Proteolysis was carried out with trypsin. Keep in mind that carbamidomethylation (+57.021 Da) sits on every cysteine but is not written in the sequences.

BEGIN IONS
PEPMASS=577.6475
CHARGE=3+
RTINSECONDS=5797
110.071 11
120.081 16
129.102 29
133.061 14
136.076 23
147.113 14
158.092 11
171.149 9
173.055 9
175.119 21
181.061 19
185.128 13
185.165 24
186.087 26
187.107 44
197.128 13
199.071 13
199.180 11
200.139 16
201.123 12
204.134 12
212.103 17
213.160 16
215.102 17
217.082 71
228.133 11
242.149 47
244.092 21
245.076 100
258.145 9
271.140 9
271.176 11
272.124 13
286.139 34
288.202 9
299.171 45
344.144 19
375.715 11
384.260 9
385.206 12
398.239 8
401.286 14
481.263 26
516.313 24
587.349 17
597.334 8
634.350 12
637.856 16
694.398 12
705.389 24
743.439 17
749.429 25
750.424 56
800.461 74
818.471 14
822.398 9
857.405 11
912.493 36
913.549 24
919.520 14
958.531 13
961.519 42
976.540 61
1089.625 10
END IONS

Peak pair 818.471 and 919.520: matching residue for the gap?
That is a gap of 101.049, so it matches threonine (T) (residue mass 101.048).

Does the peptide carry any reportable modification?
Modifications to report: none.

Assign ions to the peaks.
147.113: y1 +K
634.350: y6
705.389: y7 +A
818.471: y8 +I
919.520: y9 +T
976.540: y10 +G
1089.625: y11 +I
637.856: y13++ +AN
694.398: y14++ +I
245.076: b2 +DE
344.144: b3 +V
129.102: y1-H2O
800.461: y8-H2O
958.531: y10-H2O
217.082: a2
299.171: internal IAN
398.239: internal VIAN

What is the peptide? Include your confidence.
* DEVIANIGTIANSGTKK - firm, 99%

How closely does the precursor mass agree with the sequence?
m/z (calc) = 577.6476; error = -0.2 ppm.

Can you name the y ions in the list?
y1, y6, y7, y8, y9, y10, y11, y13 and y14.

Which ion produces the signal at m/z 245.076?
m/z 245.076 corresponds to b2, i.e. the first 2 residues (DE), charge 1+.